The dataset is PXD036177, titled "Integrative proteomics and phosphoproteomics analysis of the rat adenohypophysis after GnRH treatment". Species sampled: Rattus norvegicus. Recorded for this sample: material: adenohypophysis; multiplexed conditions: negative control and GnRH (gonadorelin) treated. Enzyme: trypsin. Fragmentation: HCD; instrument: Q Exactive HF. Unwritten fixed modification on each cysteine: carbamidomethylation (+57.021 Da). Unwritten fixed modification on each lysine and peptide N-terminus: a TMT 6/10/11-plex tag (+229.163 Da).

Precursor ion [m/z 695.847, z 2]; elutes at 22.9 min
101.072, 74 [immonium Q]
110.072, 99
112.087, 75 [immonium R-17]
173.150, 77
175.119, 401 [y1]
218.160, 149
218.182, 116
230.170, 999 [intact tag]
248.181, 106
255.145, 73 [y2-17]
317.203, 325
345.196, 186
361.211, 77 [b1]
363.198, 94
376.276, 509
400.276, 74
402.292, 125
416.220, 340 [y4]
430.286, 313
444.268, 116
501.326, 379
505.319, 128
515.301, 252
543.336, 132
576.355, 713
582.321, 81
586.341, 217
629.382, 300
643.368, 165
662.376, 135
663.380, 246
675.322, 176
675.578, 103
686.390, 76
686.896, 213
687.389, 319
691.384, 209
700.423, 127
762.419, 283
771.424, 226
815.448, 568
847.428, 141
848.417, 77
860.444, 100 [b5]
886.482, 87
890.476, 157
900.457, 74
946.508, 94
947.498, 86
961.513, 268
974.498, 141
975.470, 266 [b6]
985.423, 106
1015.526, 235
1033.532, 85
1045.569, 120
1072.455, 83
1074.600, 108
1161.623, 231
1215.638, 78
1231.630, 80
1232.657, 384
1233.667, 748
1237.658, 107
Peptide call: MQELEDGSPR
Assignment confidence: very likely
Formula: C54[13C]4H96N15[15N]O21S | Share of listed intensity explained: 18% | Bond coverage: 4 of 9 | From protein: Somatotropin (Gh1, P01244) | Protein positions: 149-158 | Species: Rattus norvegicus | Precursor neutral mass: 1389.679 Da
Further peaks fit a co-eluting peptide: SLAQADAEK (2+, m/z 695.90): y1 376.276, b2 430.286, b3 501.326, y2 505.319, y3 576.355, b4 629.382, y4 691.384, b5 700.423, y5 762.419, b6 815.448, b7 886.482, y6 890.476, y7 961.513, b8 1015.526, y8 1074.600